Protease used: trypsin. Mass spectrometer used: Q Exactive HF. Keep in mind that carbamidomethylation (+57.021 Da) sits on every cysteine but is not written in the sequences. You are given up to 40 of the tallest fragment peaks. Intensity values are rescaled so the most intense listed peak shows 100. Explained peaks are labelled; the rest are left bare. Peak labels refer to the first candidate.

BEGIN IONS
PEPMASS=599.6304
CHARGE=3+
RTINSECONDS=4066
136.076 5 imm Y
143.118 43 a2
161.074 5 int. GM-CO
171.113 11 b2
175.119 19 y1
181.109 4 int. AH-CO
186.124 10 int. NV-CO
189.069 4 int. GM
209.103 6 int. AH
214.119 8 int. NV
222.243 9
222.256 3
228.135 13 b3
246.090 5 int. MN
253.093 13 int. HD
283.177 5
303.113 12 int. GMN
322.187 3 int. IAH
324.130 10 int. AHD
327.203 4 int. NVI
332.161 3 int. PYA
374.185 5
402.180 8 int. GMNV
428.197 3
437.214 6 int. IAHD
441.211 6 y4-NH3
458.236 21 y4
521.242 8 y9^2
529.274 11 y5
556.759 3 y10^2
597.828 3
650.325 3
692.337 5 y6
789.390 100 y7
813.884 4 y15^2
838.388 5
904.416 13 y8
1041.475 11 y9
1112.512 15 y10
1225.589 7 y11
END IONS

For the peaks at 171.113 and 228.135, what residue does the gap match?
Gap: 57.022 | Match: glycine (G) | Residue mass: 57.021

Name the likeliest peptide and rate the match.
1. GLGMNVIAHDPYAPADR, probability 0.99